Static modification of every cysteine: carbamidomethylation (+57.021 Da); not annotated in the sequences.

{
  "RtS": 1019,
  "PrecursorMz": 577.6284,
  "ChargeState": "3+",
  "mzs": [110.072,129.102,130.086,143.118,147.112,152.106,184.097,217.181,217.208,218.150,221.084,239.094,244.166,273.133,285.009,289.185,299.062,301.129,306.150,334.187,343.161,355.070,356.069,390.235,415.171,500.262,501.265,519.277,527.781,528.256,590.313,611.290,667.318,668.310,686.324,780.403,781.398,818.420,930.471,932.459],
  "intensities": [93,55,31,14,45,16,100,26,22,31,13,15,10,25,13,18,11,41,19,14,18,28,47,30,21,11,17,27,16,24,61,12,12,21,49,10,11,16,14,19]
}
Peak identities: 147.112 y1 | 218.150 y2 | 289.185 y3 | 390.235 y4 | 519.277 y5 | 590.313 y6 | 818.420 y7 | 932.459 y8 | 301.129 b2 | 415.171 b4 | 528.256 b5 | 686.324 b7 | 129.102 y1-H2O | 130.086 y1-NH3 | 501.265 y5-H2O | 611.290 b6-H2O | 306.150 b6-H2O++ | 668.310 b7-H2O | 781.398 b8-H2O | 273.133 a2 | 500.262 a5 | 343.161 internal NK[Succinyl] | 110.072 immonium H
Candidate peptides:
* HYGGLTGLNK[Succinyl]AETAAK, 99%
Mods: succinylation on K10
Share of listed intensity explained: 65%
Cleavages seen: 12 of 15
Neutral mass: 1729.863 Da
Order not fixed by the main ion series: H1-Y2, T6-G7

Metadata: Taxon: Mus musculus. Protease for the digest: trypsin. The peptide ions were fragmented by HCD; the mass spectrometer was Q Exactive HF.